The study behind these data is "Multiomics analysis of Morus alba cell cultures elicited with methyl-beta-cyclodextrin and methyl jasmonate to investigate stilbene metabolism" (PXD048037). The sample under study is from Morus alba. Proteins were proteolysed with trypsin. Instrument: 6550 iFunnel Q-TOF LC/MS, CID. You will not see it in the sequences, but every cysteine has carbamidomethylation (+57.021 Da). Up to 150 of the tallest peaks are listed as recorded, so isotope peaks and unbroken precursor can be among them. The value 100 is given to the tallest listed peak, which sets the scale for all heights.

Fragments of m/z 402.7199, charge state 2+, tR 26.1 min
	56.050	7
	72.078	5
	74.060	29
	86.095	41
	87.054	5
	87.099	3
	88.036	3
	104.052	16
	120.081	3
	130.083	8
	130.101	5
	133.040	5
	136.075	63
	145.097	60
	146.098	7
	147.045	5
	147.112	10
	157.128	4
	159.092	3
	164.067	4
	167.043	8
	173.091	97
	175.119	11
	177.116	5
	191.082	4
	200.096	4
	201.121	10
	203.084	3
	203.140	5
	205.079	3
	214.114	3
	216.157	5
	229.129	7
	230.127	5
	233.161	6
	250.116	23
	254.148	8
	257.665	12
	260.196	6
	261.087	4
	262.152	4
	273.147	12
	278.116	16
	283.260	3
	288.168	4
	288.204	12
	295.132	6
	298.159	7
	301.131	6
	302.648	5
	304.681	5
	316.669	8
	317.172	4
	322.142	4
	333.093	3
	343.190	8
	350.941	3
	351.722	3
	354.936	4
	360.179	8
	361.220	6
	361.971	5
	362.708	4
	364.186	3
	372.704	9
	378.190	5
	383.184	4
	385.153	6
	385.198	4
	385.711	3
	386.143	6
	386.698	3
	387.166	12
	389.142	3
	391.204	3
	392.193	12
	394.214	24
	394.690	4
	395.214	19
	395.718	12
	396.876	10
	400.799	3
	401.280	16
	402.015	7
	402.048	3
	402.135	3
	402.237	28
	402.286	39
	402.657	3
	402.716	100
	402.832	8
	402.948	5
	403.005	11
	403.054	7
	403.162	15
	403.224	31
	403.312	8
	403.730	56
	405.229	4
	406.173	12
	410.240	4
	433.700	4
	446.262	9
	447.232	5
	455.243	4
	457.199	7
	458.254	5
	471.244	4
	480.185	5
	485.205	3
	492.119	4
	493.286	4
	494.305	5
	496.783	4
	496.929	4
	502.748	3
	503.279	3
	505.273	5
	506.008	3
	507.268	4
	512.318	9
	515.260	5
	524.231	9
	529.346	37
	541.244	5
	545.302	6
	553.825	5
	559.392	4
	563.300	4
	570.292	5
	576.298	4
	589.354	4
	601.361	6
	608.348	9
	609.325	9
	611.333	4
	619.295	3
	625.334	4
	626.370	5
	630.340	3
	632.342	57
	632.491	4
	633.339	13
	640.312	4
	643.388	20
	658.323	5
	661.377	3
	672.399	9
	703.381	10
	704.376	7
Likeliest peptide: TAWEAVK
ID confidence: 75%
Precursor neutral mass: 803.425 Da
Fragment matches: V immonium 72.078; a1 74.060; a2 145.097; y1 147.112; W immonium 159.092; b2 173.091; y5²⁺ 316.669; y5²⁺ 13C 317.172; y6-H2O²⁺ 343.190; int. AWE 387.166; parent²⁺ 402.716; y4 446.262; b5-H2O 541.244; y5 632.342; b6-H2O 640.312; b6 658.323; y6 703.381